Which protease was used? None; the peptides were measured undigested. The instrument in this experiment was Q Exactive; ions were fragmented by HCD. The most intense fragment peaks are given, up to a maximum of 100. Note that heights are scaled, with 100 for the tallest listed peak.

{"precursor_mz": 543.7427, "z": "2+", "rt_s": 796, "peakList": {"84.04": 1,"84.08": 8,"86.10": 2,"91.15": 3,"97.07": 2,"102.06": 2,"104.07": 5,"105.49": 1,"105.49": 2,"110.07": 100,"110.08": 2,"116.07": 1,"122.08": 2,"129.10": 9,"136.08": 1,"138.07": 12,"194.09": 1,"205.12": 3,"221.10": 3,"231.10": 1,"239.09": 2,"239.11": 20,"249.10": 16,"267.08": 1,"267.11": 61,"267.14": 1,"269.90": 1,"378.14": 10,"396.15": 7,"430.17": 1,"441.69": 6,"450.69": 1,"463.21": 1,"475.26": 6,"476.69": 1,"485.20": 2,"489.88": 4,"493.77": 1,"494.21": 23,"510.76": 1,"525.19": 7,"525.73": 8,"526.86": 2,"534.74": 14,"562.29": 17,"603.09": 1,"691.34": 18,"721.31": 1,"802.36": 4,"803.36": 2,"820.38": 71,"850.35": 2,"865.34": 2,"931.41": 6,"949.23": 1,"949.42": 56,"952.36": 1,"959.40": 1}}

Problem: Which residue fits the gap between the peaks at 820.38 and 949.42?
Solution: The observed gap, 129.04, agrees with the residue mass of glutamate (E), 129.04.

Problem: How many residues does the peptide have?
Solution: 10 residues.

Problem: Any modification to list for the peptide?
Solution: No, there is none to report.

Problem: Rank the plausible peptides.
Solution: HEEESGGRSV (99%)

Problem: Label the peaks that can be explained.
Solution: 84.04 (immonium E-H2O); 102.06 (immonium E); 110.07 (immonium H); 205.12 (y2); 239.11 (a2); 249.10 (b2-H2O); 267.11 (b2); 378.14 (b3-H2O); 396.15 (b3); 441.69 (b8++); 475.26 (y5); 476.69 (b9-NH3++); 485.20 (b9++); 525.19 (b4); 534.74 (parent-H2O++); 562.29 (y6); 691.34 (y7); 802.36 (y8-H2O); 803.36 (y8-NH3); 820.38 (y8); 865.34 (b8-NH3); 931.41 (y9-H2O); 949.42 (y9); 952.36 (b9-NH3)

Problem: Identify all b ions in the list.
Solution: b2, b3, b4, b8 and b9.

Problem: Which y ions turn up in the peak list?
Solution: y2, y5, y6, y7, y8 and y9.

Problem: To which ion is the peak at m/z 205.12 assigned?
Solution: The m/z 205.12 peak is y2, meaning the last 2 residues (SV), charge 1+.

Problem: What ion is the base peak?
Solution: That peak, m/z 110.07, is immonium H: the immonium ion of histidine.